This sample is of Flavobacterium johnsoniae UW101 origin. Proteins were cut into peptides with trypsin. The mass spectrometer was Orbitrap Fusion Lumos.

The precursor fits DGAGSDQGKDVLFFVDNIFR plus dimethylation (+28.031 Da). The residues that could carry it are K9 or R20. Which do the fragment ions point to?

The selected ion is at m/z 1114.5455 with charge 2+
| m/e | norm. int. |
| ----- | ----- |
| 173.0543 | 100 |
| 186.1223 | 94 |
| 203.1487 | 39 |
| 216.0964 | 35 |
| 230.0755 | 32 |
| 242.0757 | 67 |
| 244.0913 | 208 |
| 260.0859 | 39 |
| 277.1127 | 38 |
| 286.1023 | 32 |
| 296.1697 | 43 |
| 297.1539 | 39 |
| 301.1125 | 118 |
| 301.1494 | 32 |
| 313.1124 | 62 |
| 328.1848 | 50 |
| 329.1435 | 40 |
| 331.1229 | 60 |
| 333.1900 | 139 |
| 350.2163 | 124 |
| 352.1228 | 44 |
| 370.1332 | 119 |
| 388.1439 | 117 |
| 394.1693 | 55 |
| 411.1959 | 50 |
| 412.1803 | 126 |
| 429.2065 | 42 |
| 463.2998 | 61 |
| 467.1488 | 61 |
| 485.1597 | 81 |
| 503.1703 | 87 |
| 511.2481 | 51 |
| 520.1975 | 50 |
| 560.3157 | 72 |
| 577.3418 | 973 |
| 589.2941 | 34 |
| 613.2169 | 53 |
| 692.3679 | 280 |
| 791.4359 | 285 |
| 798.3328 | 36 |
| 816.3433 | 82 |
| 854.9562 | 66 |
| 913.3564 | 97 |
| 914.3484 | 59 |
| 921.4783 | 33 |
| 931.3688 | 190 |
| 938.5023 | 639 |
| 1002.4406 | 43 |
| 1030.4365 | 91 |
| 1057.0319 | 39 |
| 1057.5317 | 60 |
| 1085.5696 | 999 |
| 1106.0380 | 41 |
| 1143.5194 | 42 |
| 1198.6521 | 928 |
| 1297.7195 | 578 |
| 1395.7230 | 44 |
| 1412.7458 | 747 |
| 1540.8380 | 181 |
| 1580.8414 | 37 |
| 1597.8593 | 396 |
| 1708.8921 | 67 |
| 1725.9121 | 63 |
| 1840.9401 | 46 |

Site assignment: R20 (DGAGSDQGKDVLFFVDNIFR(+28.03)). For y4 at 577.3418, y8 at 1085.5696 and y9 at 1198.6521, R20 gives a match and placement on K9 gives none.

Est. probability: 90%
Fragment ions:
| m/z | ion |
|---|---|
| 173.0543 | b2 |
| 186.1223 | y1-NH3 |
| 203.1487 | y1 |
| 216.0964 | a3 |
| 230.0755 | int(DN) |
| 242.0757 | int(GSD-H2O) |
| 244.0913 | b3 |
| 260.0859 | int(GSD) |
| 301.1125 | b4 |
| 301.1494 | int(GKD) |
| 313.1124 | int(SDQ-H2O) |
| 328.1848 | int(DVL) |
| 329.1435 | int(VDN) |
| 331.1229 | int(SDQ) |
| 333.1900 | y2-NH3 |
| 350.2163 | y2 |
| 370.1332 | b5-H2O |
| 388.1439 | b5 |
| 429.2065 | int(DQGK) |
| 463.2998 | y3 |
| 485.1597 | b6-H2O |
| 503.1703 | b6 |
| 560.3157 | y4-NH3 |
| 577.3418 | y4 |
| 613.2169 | b7-H2O |
| 692.3679 | y5 |
| 791.4359 | y6 |
| 798.3328 | b9-H2O |
| 816.3433 | b9 |
| 854.9562 | y14-NH3++ |
| 913.3564 | b10-H2O |
| 914.3484 | b10-NH3 |
| 921.4783 | y7-NH3 |
| 931.3688 | b10 |
| 938.5023 | y7 |
| 1002.4406 | a11 |
| 1030.4365 | b11 |
| 1057.0319 | y19++ |
| 1057.5317 | y19++ M+1 |
| 1085.5696 | y8 |
| 1106.0380 | prec-NH3++ |
| 1143.5194 | b12 |
| 1198.6521 | y9 |
| 1297.7195 | y10 |
| 1395.7230 | y11-NH3 |
| 1412.7458 | y11 |
| 1540.8380 | y12 |
| 1580.8414 | y13-NH3 |
| 1597.8593 | y13 |
| 1708.8921 | y14-NH3 |
| 1725.9121 | y14 |
| 1840.9401 | y15 |